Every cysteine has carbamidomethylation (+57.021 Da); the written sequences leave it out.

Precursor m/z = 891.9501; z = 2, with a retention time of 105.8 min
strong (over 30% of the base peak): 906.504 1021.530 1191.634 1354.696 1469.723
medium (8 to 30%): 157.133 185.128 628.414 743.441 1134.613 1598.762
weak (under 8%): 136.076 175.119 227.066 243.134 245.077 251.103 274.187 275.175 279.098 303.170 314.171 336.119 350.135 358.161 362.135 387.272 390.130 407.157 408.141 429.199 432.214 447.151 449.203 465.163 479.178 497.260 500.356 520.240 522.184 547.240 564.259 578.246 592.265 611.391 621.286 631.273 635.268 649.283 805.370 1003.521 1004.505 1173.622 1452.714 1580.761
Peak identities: 175.119 = y1 +R, 274.187 = y2 +V, 387.272 = y3 +I, 500.356 = y4 +I, 628.414 = y5 +Q, 743.441 = y6 +D, 906.504 = y7 +Y, 1021.530 = y8 +D, 1134.613 = y9 +I, 1191.634 = y10 +G, 1354.696 = y11 +Y, 1469.723 = y12 +D, 1598.762 = y13 +E, 185.128 = b2 +AL, 314.171 = b3 +E, 429.199 = b4 +D, 592.265 = b5 +Y, 649.283 = b6 +G, 611.391 = y5-NH3, 1003.521 = y8-H2O, 1004.505 = y8-NH3, 1173.622 = y10-H2O, 1580.761 = y13-H2O, 631.273 = b6-H2O, 157.133 = a2, 621.286 = a6, 227.066 = int(ED-H2O), 243.134 = int(LE), 245.077 = int(ED), 251.103 = int(DY-CO), 279.098 = int(DY), 336.119 = int(DYG), 358.161 = int(LED), 390.130 = int(EDY-H2O), 407.157 = int(YDQ), 408.141 = int(EDY), 449.203 = int(DYGI), 465.163 = int(EDYG), 520.240 = int(YDQI), 522.184 = int(DYDQ), 136.076 = Imm-Y
Likeliest peptide: ALEDYGIDYDQIIVR (very strong)
PTMs: none; Calculated mass: 1781.8836 Da; Mass error: +1.2 ppm; Matched intensity: 95%; Bonds covered: 13 of 14; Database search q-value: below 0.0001; Neutral mass: 1781.886 Da; Residues whose order the peaks leave open: A1-L2

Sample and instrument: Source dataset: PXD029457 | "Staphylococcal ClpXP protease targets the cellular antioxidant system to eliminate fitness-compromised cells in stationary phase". The sample comes from Staphylococcus aureus. Protein cleavage by trypsin. MS used: Orbitrap Fusion Lumos.